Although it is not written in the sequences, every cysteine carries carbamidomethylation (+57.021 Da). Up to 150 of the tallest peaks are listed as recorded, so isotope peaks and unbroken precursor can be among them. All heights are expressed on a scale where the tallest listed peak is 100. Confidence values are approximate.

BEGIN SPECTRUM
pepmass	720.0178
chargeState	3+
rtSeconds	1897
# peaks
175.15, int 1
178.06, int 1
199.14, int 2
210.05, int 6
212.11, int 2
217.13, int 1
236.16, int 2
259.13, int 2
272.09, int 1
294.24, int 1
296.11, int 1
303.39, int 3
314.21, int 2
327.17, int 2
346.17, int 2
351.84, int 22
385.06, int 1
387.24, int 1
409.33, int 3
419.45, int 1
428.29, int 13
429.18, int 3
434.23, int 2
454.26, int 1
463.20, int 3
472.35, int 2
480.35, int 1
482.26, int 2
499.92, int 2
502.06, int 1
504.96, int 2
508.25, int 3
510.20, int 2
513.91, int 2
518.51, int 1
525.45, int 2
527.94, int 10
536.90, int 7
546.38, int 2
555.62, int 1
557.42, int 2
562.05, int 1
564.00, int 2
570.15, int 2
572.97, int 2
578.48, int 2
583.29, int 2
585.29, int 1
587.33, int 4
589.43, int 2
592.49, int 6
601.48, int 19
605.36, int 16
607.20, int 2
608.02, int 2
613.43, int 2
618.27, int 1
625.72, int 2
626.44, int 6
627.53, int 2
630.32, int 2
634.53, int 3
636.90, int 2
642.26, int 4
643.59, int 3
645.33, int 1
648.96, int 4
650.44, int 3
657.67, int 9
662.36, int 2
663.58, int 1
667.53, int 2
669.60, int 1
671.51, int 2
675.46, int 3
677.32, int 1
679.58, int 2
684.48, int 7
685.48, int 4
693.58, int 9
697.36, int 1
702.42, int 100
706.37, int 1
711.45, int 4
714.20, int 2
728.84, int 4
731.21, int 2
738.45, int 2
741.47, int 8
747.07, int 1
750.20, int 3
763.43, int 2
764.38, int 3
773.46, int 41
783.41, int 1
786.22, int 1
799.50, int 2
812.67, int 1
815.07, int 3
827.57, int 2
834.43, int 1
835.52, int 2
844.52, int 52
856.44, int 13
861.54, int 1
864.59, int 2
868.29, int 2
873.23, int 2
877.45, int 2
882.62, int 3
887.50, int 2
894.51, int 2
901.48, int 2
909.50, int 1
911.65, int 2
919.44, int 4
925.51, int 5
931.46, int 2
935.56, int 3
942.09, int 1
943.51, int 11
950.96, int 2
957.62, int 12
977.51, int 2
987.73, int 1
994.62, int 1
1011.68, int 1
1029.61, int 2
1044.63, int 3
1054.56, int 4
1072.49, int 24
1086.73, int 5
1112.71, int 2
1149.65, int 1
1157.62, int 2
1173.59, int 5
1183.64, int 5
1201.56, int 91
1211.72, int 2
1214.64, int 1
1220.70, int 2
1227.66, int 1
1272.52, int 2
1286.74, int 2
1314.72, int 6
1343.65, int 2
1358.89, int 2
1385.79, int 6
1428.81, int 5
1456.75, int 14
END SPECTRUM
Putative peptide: RVGDPTDDSEEIAAPPVSFR (confidence 99%)
PTMs: none
Chemical formula: C92H144N26O34
Calculated mass: 2157.0338 Da
Bonds covered: 12 of 19
Explained peaks: [(702.42, "y6+"), (1201.56, "b11+"), (844.52, "y8+"), (773.46, "y7+"), (1072.49, "b10+"), (351.84, "y6++"), (601.48, "b11++"), (605.36, "y5+"), (1456.75, "b14+"), (856.44, "b8+"), (428.29, "b4+"), (957.62, "y9+"), (943.51, "b9+"), (527.94, "b10-H2O++"), (693.58, "b13++"), (657.67, "b12++"), (741.47, "b7+"), (536.90, "b10++"), (1385.79, "b13+"), (1314.72, "b12+"), (626.44, "b6+"), (925.51, "b9-H2O+"), (1086.73, "y10+"), (587.33, "y5-H2O+"), (728.84, "b14++"), (303.39, "y5++"), (409.33, "y3+"), (429.18, "b4+ isotope"), (472.35, "b9++"), (827.57, "y8-NH3+"), (627.53, "b6+ isotope")]

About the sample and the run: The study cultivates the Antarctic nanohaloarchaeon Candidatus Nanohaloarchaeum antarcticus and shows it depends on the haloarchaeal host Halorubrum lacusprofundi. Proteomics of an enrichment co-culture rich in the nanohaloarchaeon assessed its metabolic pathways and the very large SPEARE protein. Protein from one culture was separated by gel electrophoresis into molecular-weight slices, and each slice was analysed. The sample: run type: fraction series; organism: Candidatus Nanohaloarchaeum antarcticus with Halorubrum lacusprofundi (enrichment co-culture); material: cells (whole cell protein extract); extract: SDS-PAGE gel slice, in-gel trypsin digest; fraction: gel slice 175-315 kDa. The peptides come from proteins digested with trypsin. Tandem mass spectra were obtained on Orbitrap Fusion Lumos. Fragment masses are of low resolution, good to about 0.5 m/z.